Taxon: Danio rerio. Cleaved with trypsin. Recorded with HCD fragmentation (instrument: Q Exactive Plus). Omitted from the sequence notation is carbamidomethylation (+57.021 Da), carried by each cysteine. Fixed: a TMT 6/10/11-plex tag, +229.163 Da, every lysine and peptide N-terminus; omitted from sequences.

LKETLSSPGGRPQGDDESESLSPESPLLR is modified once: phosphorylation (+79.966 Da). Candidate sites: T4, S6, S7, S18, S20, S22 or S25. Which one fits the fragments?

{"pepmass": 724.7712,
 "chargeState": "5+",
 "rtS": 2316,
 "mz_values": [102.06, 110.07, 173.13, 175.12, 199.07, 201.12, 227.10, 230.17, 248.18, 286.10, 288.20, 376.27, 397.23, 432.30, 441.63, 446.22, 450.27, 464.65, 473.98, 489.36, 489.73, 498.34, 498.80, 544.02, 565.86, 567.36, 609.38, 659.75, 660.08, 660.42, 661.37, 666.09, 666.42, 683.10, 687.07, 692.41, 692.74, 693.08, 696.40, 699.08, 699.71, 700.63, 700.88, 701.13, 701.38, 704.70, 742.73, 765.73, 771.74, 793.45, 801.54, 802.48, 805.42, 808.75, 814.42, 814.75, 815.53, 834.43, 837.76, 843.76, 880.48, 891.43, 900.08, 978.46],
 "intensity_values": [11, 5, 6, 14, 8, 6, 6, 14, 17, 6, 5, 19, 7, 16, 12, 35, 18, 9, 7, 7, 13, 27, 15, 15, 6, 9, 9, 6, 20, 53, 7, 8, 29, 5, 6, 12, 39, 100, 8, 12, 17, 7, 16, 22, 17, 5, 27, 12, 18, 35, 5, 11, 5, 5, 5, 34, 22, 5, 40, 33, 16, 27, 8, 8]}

The peptide is LKETLSSPGGRPQGDDESESLSPES(ph)PLLR, with the modification on S25. y7++ at 446.22 and y7+ at 891.43 can be matched with the modification on S25, but not with it on S22. Ion(s) y7++ at 446.22, b20+++ at 843.76 and y7+ at 891.43: match for S25, no match for S20. Localization to S25 is in line with y7++ at 446.22, b19+++ at 814.75 and b20+++ at 843.76; localization to S18 is not.

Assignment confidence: 99%
Peaks accounted for: 793.45 (y7-H3PO4+), 446.22 (y7++), 814.75 (b19+++), 843.76 (b20+++), 742.73 (b17+++), 498.34 (y4+), 891.43 (y7+), 771.74 (b18+++), 699.71 (b16+++), 880.48 (y8-H3PO4+), 230.17 (cleaved tag), 175.12 (y1+), 489.73 (y8++), 102.06 (immonium E), 609.38 (b7++), 567.36 (y5-H3PO4+), 696.40 (y6-H3PO4+), 978.46 (y8+), 397.23 (y7-H3PO4++), 661.37 (b15+++), 565.86 (b6++), 288.20 (y2+)